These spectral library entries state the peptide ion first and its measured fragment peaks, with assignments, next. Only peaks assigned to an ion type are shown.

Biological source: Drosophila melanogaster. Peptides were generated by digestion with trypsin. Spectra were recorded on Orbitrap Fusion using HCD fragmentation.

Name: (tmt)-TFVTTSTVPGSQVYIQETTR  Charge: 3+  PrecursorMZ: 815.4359
- [155.081,1292] int PG
- [175.119,1346] y1
- [230.170,2639] cleaved tag
- [242.113,1134] int PGS
- [259.140,1014] y2-NH3
- [331.217,1224] b1
- [370.172,2874] int PGSQ
- [377.214,1151] y3
- [469.240,1495] int PGSQV
- [478.286,3955] b2
- [506.257,867] y4
- [577.354,6167] b3
- [634.315,2075] y5
- [660.391,2922] b4-H2O
- [678.402,4197] b4
- [747.399,2375] y6
- [761.439,955] b5-H2O
- [779.449,2291] b5
- [848.471,2507] b6-H2O
- [866.481,2070] b6
- [910.462,5752] y7
- [949.519,6704] b7-H2O
- [967.529,2542] b7
- [1009.530,2688] y8
- [1048.587,1519] b8-H2O
- [1066.597,962] b8
- [1281.641,1426] y11
- [1282.644,1436] y11 iso1
- [1378.694,7446] y12
- [1379.697,10000] y12 iso1
Reliability: almost certain, 99%

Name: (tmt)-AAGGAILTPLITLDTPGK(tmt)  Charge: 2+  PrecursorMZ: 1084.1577
- [183.149,350] int PL-CO
- [211.144,1235] int PL
- [230.170,8594] cleaved tag
- [273.212,1267] a1
- [301.206,3298] b1
- [324.228,364] int PLI
- [344.249,440] a2
- [372.244,2017] b2
- [376.275,2944] y1
- [425.275,508] int ILTP
- [429.265,1027] b3
- [433.296,792] y2
- [486.286,3240] b4
- [529.329,3025] a5
- [530.349,10000] y3
- [557.323,8984] b5
- [613.386,524] y4-H2O
- [631.397,6807] y4
- [642.413,1967] a6
- [670.407,8286] b6
- [746.424,1202] y5
- [783.491,6284] b7
- [856.544,901] a8
- [866.527,1177] b8-H2O
- [884.539,5322] b8
- [960.554,1906] y7
- [1094.676,895] b10
- [1283.775,2003] y10
- [1497.907,359] y12
Reliability: almost certain, 99%

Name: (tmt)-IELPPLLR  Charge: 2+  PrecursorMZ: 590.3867
- [158.092,579] y1-NH3
- [175.119,5063] y1
- [211.144,403] int LP
- [230.170,4966] cleaved tag
- [271.176,837] y2-NH3
- [288.203,414] y2
- [308.197,849] int LPP
- [315.259,1764] a1
- [343.254,1803] b1
- [421.281,784] int LPPL
- [444.302,774] a2
- [472.297,5841] b2
- [481.313,511] y4-NH3
- [498.340,422] y4
- [557.386,1034] a3
- [578.366,2487] y5-NH3
- [585.381,10000] b3
- [595.392,3516] y5
- [682.433,893] b4
- [708.477,2896] y6
- [837.519,2750] y7
- [864.576,725] a6
- [892.571,1873] b6
- [1005.655,340] b7
Reliability: almost certain, 99%